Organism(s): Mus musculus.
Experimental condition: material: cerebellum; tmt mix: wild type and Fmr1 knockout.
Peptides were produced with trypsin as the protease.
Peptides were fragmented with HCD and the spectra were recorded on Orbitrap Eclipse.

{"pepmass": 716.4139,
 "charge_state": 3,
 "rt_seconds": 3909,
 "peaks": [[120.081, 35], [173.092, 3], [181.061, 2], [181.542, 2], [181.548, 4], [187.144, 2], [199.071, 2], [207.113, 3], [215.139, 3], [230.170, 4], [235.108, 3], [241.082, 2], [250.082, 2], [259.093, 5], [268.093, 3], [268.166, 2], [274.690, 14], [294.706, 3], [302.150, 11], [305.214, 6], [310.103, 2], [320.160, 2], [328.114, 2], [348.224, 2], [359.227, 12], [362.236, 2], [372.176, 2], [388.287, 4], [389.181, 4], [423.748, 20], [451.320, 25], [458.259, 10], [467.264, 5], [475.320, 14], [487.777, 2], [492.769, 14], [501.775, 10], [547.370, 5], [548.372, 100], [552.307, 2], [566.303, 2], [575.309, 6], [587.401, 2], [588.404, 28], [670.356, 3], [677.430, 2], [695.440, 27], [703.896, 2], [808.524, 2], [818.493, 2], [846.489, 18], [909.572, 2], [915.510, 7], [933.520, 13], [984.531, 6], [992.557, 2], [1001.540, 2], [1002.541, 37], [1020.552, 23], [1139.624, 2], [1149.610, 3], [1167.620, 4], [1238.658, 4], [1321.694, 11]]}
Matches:
1. (+304.21)-GLLEESSFATLFPK(+304.21) - 0.99
Formula: C88[13C]14H161N17[15N]4O28
Precursor mass error: +1.3 ppm
Share of listed intensity explained: 76%
Bonds covered: 12 of 13
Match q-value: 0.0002
Source protein: KRR1 small subunit processome component homolog (Krr1, Q8BGA5)
Residues: 52-65
Organism: Mus musculus
Ions assigned: 451.320 is y1; 548.372 is y2; 274.690 is y2++; 695.440 is y3; 348.224 is y3++; 808.524 is y4; 909.572 is y5; 362.236 is b1; 475.320 is b2; 588.404 is b3; 846.489 is b5; 933.520 is b6; 1020.552 is b7; 1167.620 is b8; 1238.658 is b9; 677.430 is y3-H2O; 915.510 is b6-H2O; 1002.541 is b7-H2O; 1149.610 is b8-H2O; 1321.694 is b10-H2O; 818.493 is a5; 992.557 is a7; 1139.624 is a8; 173.092 is internal AT; 187.144 is internal TL-CO; 207.113 is internal SF-CO; 215.139 is internal TL; 235.108 is internal SF; 241.082 is internal EE-H2O; 259.093 is internal EE; 302.150 is internal FAT-H2O; 320.160 is internal FAT; 372.176 is internal LEE; 120.081 is F immonium; 305.214 is whole tag